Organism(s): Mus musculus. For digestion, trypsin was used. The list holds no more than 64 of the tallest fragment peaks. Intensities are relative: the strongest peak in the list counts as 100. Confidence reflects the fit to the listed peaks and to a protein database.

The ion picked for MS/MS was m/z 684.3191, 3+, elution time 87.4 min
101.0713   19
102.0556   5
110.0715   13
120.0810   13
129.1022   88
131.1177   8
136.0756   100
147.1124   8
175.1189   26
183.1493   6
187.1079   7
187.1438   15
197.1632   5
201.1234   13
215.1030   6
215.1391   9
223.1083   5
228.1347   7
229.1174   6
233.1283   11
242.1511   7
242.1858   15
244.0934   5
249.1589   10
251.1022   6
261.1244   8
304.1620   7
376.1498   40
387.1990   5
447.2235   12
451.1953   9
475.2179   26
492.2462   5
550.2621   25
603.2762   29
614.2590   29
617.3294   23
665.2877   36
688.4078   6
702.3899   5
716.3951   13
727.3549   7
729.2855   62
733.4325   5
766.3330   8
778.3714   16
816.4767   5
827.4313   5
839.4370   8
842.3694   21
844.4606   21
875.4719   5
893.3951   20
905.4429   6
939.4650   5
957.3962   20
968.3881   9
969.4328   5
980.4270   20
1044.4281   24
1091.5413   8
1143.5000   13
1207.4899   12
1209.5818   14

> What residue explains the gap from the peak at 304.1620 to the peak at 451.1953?
They sit 147.0333 apart, and that matches methionine (M) with oxidation (residue mass 147.0354).

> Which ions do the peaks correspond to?
136.0756 (imm Y), 729.2855 (y5), 376.1498 (internal PYD), 665.2877 (y5-64), 614.2590 (y4), 603.2762 (internal PYDVQ), 475.2179 (internal PYDV), 175.1189 (y1), 550.2621 (y4-64), 1044.4281 (y8), 617.3294 (b5), 844.4606 (b7), 842.3694 (y6), 957.3962 (y7), 893.3951 (y7-64), 980.4270 (y8-64), 101.0713 (imm Q), 778.3714 (y6-64), 242.1858 (b2), 1209.5818 (b10), 201.1234 (internal DI-28), 716.3951 (b6), 1143.5000 (y9-64), 1207.4899 (y9), 233.1283 (internal PY-28), 451.1953 (y3), 261.1244 (internal PY), 228.1347 (internal VQ), 187.1079 (internal DV-28), 304.1620 (y2), 251.1022 (internal YS), 229.1174 (internal DI), 215.1030 (internal DV), 827.4313 (b7-17), 387.1990 (y3-64), 102.0556 (imm E), 223.1083 (internal YS-28)

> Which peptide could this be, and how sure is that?
KIPYDVQYSDIDYM(+15.99)ER
Posterior probability: 0.99

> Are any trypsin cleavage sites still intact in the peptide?
The chain stayed uncut after K1, which makes 1.

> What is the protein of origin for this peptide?
Sucrase-isomaltase, intestinal (Mgam, A0A571BF69), residues 3033 to 3048.

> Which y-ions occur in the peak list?
y1, y2, y3, y4, y5, y6, y7, y8 and y9.